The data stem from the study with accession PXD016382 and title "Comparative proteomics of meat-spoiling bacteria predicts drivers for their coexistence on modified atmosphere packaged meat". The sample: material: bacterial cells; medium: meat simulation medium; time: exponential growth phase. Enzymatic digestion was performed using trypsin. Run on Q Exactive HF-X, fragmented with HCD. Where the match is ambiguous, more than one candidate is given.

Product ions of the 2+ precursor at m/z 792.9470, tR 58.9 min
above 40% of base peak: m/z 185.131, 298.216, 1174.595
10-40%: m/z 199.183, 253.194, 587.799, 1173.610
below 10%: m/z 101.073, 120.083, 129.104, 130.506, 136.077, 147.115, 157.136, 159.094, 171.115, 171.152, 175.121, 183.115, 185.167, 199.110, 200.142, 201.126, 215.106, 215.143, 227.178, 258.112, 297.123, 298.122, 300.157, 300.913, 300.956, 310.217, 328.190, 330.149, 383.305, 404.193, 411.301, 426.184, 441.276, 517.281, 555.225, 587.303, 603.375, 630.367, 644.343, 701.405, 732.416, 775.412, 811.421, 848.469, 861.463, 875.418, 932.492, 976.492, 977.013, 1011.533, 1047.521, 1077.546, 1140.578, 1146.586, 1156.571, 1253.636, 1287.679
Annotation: 175.121 = y1+ +R | 603.375 = y5+ | 732.416 = y6+ +E | 861.463 = y7+ +E | 976.492 = y8+ +N(+0.98) | 1077.546 = y9+ +T | 1174.595 = y10+ +P | 587.799 = y10++ | 1287.679 = y11+ +I | 644.343 = y11++ | 185.131 = b2+ +AL | 298.216 = b3+ +L | 411.301 = b4+ +I | 1156.571 = y10-H2O+ | 157.136 = a2+ | 383.305 = a4+ | 171.115 = internal PT-CO | 199.110 = internal PT | 199.183 = internal LL-CO | 227.178 = internal LL
Likeliest peptide: ALLIPTN(+0.98)EELMIAR, confident
Formula: C70H121N17O22S; Explained intensity: 65%; Neutral mass: 1583.879 Da; Order not shown by the fragments: A1-L2, L10-A13